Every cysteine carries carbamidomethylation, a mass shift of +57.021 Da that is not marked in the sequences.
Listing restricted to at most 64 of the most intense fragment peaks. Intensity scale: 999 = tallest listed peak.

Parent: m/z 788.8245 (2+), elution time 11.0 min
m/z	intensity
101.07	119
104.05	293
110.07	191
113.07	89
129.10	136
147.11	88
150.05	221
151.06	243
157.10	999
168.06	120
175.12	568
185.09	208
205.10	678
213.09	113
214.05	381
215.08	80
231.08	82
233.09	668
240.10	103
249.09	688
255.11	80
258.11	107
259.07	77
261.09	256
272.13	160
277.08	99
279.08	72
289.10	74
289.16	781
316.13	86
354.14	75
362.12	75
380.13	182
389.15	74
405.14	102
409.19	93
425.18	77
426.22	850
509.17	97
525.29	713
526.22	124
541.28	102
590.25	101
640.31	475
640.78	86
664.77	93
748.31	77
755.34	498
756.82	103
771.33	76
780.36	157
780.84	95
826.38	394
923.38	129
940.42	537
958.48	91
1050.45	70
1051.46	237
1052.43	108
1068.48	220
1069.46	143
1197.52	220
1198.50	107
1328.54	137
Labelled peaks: [(175.12, "y1 +R"), (289.16, "y2 +N"), (426.22, "y3 +H"), (525.29, "y4 +V"), (640.31, "y5 +D"), (755.34, "y6 +D"), (826.38, "y7 +A"), (940.42, "y8 +N"), (1068.48, "y9 +Q"), (1197.52, "y10 +E"), (249.09, "b2 +TM[+15.9949]"), (380.13, "b3 +M"), (509.17, "b4 +E"), (272.13, "y2-NH3"), (409.19, "y3-NH3"), (1051.46, "y9-NH3"), (526.22, "y9-NH3^2"), (590.25, "y10-H2O^2"), (185.09, "b2-CH4SO"), (231.08, "b2-H2O"), (316.13, "b3-CH4SO"), (362.12, "b3-H2O"), (756.82, "precursor-CH4SO^2"), (233.09, "int ME-CO"), (240.10, "int EQ-H2O"), (258.11, "int EQ"), (261.09, "int ME"), (279.08, "int M[+15.9949]M"), (389.15, "int MEQ"), (101.07, "imm. Q"), (104.05, "imm. M"), (110.07, "imm. H")]
Peptide candidates: {"TM[+15.9949]MEQNADDVHNR": "75%", "TMM[+15.9949]EQNADDVHNR": "20%"}
Localization is not certain.
Protein match: Apolipoprotein Eb (LOC106605689, A0A1S3RXT3); Position in protein: 170-182; Species: Salmo salar; Observed mass: 1575.634 Da

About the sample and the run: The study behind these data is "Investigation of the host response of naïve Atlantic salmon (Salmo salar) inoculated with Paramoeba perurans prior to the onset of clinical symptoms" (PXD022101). The biological source of the sample is Salmo salar. Recorded for this sample: material: blood serum. Cleavage enzyme: trypsin. The measurements used Q Exactive as the mass spectrometer and HCD for fragmentation.